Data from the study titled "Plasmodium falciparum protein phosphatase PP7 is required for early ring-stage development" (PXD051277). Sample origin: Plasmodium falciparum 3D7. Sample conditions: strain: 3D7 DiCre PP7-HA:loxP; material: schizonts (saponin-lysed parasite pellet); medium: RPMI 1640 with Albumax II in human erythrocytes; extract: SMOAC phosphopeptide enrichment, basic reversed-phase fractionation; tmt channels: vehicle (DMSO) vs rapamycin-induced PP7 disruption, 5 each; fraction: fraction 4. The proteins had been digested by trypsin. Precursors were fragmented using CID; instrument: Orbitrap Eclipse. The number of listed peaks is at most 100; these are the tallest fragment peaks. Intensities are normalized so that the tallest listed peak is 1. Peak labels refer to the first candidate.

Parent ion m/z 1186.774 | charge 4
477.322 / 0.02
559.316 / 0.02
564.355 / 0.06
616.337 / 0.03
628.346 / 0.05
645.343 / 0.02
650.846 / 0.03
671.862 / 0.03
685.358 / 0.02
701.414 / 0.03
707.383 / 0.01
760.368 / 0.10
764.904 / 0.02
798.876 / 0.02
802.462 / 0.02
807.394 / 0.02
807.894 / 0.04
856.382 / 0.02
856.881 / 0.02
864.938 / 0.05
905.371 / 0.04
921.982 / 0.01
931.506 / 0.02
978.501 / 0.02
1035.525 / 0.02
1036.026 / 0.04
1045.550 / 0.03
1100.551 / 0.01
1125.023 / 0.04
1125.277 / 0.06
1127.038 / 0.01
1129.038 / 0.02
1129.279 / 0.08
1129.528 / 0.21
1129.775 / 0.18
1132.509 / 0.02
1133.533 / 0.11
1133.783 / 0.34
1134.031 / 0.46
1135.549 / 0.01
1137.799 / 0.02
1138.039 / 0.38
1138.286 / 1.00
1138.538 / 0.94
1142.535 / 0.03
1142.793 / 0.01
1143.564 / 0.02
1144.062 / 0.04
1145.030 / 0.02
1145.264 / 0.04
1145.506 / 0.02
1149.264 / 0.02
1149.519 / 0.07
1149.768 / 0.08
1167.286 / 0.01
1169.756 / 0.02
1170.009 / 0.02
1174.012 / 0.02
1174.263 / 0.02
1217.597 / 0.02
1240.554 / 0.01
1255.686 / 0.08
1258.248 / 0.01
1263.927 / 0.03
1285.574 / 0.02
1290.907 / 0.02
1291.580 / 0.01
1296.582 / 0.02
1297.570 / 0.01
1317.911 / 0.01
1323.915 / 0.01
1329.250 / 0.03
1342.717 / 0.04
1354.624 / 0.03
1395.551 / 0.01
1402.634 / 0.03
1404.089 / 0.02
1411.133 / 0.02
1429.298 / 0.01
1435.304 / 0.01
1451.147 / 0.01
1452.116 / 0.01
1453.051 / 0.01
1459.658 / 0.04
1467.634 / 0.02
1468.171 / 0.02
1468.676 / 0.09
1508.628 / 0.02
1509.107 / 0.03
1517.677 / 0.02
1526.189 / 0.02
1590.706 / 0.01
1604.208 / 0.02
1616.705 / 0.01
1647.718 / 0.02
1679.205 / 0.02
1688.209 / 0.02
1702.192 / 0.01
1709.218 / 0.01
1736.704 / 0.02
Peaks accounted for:
y2 +TK(tmt)	477.322
y3 +S	564.355
y4 +H	701.414
y5 +T	802.462
y6 +E	931.506
y7 +N	1045.550
y9 +PI	1255.686
y9++	628.346
y10 +S	1342.717
y10++	671.862
y11++ +A	707.383
y14++ +SNN	864.938
y16++ +NI	978.501
y17++ +N	1035.525
y19++ +SE	1143.564
y24++	1468.171
b4	645.343
b5 +D	760.368
b6++ +K(tmt)	559.316
b7++ +N	616.337
b11++	905.371
y23-NH3++	1402.634
y24-NH3++	1459.658
b8-H3PO4++	650.846
b10-H3PO4++	798.876
b11-H3PO4++	856.382
b11-H3PO4++ iso1	856.881
y17++ iso1	1036.026
y19++ iso1	1144.062
Peptide: (tmt)-DATQDK(tmt)NS(ph)S(ph)EDNNC(cam)NFSENNISNNASPINETHSTK(tmt) (near certain, 98%)
Mods: a TMT 6/10/11-plex tag on the N-terminus, a TMT 6/10/11-plex tag on K6, phosphorylation on S8, phosphorylation on S9, carbamidomethylation on C14 and a TMT 6/10/11-plex tag on K35; Chemical formula: C177[13C]12H300N53[15N]3O80P2S; Calculated mass: 4743.0638 Da; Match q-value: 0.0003; Measured neutral mass: 4743.067 Da; Order not fixed by the main ion series: D1-Q4, S8-D11, N12-F16, S17-E18, N20-I21, S22-N24, P27-I28, T34-K35